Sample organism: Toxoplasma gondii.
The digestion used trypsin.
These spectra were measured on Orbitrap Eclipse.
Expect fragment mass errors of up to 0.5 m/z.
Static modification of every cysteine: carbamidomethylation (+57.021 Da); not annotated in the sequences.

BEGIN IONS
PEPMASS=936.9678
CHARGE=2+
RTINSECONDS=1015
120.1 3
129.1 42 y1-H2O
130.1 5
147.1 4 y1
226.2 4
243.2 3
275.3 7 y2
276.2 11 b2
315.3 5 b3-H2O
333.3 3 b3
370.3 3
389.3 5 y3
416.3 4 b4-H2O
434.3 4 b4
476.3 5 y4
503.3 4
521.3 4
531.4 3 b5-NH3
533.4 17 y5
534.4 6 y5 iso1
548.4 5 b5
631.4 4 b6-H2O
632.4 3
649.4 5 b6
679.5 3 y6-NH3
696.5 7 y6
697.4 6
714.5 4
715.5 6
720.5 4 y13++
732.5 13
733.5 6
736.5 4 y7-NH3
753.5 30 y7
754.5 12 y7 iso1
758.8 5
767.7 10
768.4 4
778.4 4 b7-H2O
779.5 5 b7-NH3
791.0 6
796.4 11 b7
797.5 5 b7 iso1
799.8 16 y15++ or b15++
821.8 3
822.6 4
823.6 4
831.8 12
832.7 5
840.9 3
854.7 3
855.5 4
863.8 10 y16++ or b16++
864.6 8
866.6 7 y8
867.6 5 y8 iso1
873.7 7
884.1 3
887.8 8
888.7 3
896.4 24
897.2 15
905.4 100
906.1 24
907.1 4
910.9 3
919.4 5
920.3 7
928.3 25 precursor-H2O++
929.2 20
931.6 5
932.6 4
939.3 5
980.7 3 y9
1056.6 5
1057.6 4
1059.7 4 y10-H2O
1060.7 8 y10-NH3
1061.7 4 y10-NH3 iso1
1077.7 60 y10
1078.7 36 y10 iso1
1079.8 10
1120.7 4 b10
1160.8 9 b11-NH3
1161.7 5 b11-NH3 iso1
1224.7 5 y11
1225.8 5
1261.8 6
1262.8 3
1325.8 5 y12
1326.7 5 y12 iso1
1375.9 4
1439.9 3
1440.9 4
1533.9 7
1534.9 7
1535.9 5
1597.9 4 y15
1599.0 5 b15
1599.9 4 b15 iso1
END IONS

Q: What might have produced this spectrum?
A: FKGTNTM(ox)PNIGYGSNKK
How sure: secure

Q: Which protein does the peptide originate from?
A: Ribosomal protein RPL32 (RPL32, A0A125YTP4), residues 48 to 64.

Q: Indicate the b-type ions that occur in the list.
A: b2, b3, b4, b5, b6, b7, b10 and b15.

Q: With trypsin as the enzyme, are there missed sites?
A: Missed cleavage count: 2; located after K2 and K16.